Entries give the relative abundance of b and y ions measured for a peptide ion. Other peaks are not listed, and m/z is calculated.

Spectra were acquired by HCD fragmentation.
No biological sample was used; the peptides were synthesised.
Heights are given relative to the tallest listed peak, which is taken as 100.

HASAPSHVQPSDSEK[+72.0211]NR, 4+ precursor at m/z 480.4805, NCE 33
175.119;33 (y1+)
209.103;40 (b2+)
289.162;41 (y2+)
344.662;39 (b7++)
394.196;33 (b8++)
458.225;100 (b9++)
489.278;79 (y3+)
607.781;22 (b12++)
618.321;29 (y4+)
705.353;24 (y5+)
915.443;28 (b9+)

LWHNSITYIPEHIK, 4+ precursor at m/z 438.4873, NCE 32
147.113;56 (y1+)
260.197;22 (y2+)
300.171;8 (b2+)
312.179;13 (y5++)
319.656;4 (b5++)
368.721;6 (y6++)
376.198;8 (b6++)
397.256;13 (y3+)
426.722;4 (b7++)
437.230;9 (b3+)
450.253;2 (y7++)
526.298;13 (y4+)
551.273;6 (b4+)
557.319;1 (y9++)
600.835;1 (y10++)
623.351;100 (y5+)
638.305;20 (b5+)
736.435;12 (y6+)
751.389;4 (b6+)
852.436;3 (b7+)
899.499;2 (y7+)
1015.500;1 (b8+)

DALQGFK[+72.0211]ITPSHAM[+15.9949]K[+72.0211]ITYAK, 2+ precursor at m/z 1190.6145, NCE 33
147.113;36 (y1+)
187.071;53 (b2+)
300.155;41 (b3+)
381.213;37 (y3+)
482.261;48 (y4+)
485.235;43 (b5+)
632.304;34 (b6+)
832.420;44 (b7+)
1334.677;89 (y11+)
1435.725;100 (y12+)

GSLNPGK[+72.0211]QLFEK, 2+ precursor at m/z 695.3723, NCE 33
145.061;3 (b2+)
147.113;9 (y1+)
258.145;12 (b3+)
276.155;7 (y2+)
372.188;6 (b4+)
423.224;11 (y3+)
469.241;2 (b5+)
484.264;1 (b9++)
509.782;44 (y8++)
536.308;10 (y4+)
557.798;1 (b10++)
566.803;2 (y9++)
664.366;10 (y5+)
726.378;2 (b7+)
854.437;2 (b8+)
864.483;8 (y6+)
921.504;17 (y7+)
967.521;1 (b9+)
1018.557;100 (y8+)
1114.589;1 (b10+)
1132.600;12 (y9+)
1245.684;1 (y10+)

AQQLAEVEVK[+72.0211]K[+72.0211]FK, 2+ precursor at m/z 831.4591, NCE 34
147.113;22 (y1+)
200.103;82 (b2+)
294.181;19 (y2+)
328.162;82 (b3+)
441.246;18 (b4+)
494.297;58 (y3+)
512.283;7 (b5+)
611.340;3 (y9++)
641.325;3 (b6+)
694.413;65 (y4+)
740.394;4 (b7+)
758.406;3 (b12++)
793.482;39 (y5+)
922.524;58 (y6+)
1021.593;59 (y7+)
1150.635;63 (y8+)
1221.672;100 (y9+)
1334.757;44 (y10+)
1462.815;24 (y11+)

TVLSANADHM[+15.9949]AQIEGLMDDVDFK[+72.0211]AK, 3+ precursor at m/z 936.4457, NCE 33
147.113;36 (y1+)
201.123;100 (b2+)
314.207;38 (b3+)
418.266;13 (y3+)
565.334;27 (y4+)
628.290;51 (b12++)
680.361;13 (y5+)
720.340;41 (y12++)
894.457;13 (y7+)
909.442;13 (b9+)
1009.484;45 (y8+)
1140.524;34 (y9+)
1204.049;36 (y21++)
1255.574;32 (b12+)
1295.594;62 (b23++)
1439.672;18 (y12+)

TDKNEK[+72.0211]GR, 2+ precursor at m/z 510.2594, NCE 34
175.119;68 (y1+)
217.082;11 (b2+)
230.114;9 (b4++)
232.140;24 (y2+)
345.177;10 (b3+)
432.257;100 (y3+)
561.299;12 (y4+)
675.342;84 (y5+)

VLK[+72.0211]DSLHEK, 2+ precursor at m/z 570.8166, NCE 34
147.113;8 (y1+)
213.160;16 (b2+)
276.155;9 (y2+)
413.214;25 (y3+)
413.276;9 (b3+)
433.243;1 (b7++)
464.740;24 (y7++)
521.282;27 (y8++)
526.298;4 (y4+)
528.303;1 (b4+)
613.330;20 (y5+)
615.335;2 (b5+)
728.357;58 (y6+)
865.478;3 (b7+)
928.473;100 (y7+)
994.520;1 (b8+)
1041.557;21 (y8+)

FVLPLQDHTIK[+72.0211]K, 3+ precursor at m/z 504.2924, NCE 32
147.113;36 (y1+)
247.144;73 (b2+)
347.229;21 (y2+)
360.228;1 (b3+)
457.281;1 (b4+)
460.313;4 (y3+)
471.256;6 (y7++)
475.758;1 (b8++)
527.798;14 (y8++)
561.361;4 (y4+)
576.325;100 (y9++)
582.824;1 (b10++)
632.867;41 (y10++)
682.401;2 (y11++)
698.420;9 (y5+)
698.424;9 (b6+)
813.446;11 (y6+)
813.451;11 (b7+)
941.505;14 (y7+)
1054.589;5 (y8+)
1151.642;3 (y9+)